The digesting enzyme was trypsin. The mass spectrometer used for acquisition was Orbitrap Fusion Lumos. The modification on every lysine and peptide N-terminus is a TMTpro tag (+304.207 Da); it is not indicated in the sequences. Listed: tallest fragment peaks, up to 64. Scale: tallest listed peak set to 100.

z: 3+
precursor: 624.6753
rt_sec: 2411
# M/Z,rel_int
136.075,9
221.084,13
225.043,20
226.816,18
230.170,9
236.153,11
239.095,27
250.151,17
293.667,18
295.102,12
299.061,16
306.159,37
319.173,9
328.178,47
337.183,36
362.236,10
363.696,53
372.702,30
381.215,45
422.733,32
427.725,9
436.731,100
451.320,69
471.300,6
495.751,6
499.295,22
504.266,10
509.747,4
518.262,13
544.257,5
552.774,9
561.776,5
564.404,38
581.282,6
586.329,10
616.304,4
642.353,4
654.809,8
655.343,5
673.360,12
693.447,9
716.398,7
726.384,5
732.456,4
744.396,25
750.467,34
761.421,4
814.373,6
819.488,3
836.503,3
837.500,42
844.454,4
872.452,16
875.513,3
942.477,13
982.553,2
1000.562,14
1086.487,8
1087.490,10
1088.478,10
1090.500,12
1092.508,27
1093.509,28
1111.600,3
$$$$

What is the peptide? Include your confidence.
1. GHSSAQYSGEIK [0.99]

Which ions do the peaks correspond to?
436.73	b6^2
451.32	y1
363.70	b5-18^2
328.18	b4-18^2
837.50	y5
564.40	y2
337.18	b4^2
750.47	y4
372.70	b5^2
744.40	b5
499.30	b2
293.67	b3^2
250.15	b2^2
872.45	b6
1000.56	y6
518.26	b7^2
673.36	b4
362.24	b1
504.27	y11^3
586.33	b3
693.45	y3
427.73	b6-18^2
136.08	Imm-Y
552.77	b8-18^2
654.81	b10^2
716.40	a5
471.30	a2
581.28	b9-18^2
655.34	b4-18
561.78	b8^2
726.38	b5-18
509.75	b7-17^2
844.45	a6
732.46	y4-18
819.49	y5-18
1111.60	y7-17
982.55	y6-18